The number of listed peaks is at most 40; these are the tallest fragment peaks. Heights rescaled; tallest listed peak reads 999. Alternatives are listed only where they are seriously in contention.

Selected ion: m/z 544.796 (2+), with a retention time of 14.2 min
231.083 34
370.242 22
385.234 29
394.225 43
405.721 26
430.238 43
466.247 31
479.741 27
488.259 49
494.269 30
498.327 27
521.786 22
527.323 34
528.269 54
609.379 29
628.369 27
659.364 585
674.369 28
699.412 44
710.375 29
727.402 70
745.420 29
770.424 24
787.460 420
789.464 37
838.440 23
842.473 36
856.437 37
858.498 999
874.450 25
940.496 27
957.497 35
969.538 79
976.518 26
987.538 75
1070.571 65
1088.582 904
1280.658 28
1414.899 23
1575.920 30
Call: TEAKLREEL
Match confidence: 99%
Formula: C46H81N13O17 | Cleavages seen: 6 of 8 | Observed mass: 1087.577 Da | Order not shown by the fragments: L5-R6
Fragment matches: 659.36 -> y5+, 787.46 -> y6+, 394.23 -> y6++, 858.50 -> y7+, 987.54 -> y8+, 494.27 -> y8++, 430.24 -> b4+, 699.41 -> b6+, 957.50 -> b8+, 528.27 -> y4-H2O+, 770.42 -> y6-NH3+, 385.23 -> y6-H2O++, 969.54 -> y8-H2O+, 405.72 -> b7-H2O++, 1088.58 -> p+, 527.32 -> int(KLRE)

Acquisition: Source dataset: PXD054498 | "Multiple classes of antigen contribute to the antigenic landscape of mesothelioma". Sample species: Homo sapiens. Recorded for this sample: material: pleural effusion cells; clinical group: epithelioid malignant pleural mesothelioma; extract: HLA class I peptides (W6/32 immunoprecipitation). No digest: the peptides were measured without adding a protease. Instrument for these spectra: Bruker Daltonics timsTOF series.